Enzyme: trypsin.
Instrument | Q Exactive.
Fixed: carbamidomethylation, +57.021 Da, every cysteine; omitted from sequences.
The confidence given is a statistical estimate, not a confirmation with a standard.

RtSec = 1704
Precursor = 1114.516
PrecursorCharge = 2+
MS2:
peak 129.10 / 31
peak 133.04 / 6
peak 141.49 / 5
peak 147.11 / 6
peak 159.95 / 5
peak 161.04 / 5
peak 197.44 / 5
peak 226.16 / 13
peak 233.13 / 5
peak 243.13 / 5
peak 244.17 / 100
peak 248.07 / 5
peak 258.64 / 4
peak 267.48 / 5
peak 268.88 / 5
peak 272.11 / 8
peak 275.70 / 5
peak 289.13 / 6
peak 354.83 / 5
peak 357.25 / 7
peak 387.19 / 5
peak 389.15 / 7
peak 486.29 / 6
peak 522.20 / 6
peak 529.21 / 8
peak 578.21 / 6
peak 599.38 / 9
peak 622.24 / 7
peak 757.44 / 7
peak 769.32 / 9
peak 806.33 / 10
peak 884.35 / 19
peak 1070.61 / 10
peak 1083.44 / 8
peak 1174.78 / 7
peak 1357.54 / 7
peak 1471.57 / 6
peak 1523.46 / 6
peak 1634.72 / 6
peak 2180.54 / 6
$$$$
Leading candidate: KCSYTEDAQCIDGTIEIPK
Reliability: firm
PTMs: only the fixed ones | Monoisotopic mass: 2227.0137 Da | Explained intensity: 73% | Bonds covered: 11 of 18 | Measured neutral mass: 2227.017 Da
Matched peaks: 129.10 [y1-H2O], 133.04 [imm. C(cam)], 147.11 [y1], 226.16 [y2-H2O], 243.13 [internal-IE], 244.17 [y2], 248.07 [internal-CS], 272.11 [b2-NH3], 289.13 [b2], 357.25 [y3], 387.19 [internal-IDGT], 389.15 [internal-CID], 486.29 [y4], 522.20 [b4-NH3], 599.38 [y5], 622.24 [b10 2+], 757.44 [y7], 769.32 [b6], 806.33 [b14-H2O 2+], 884.35 [b7], 1083.44 [b9], 1471.57 [b12]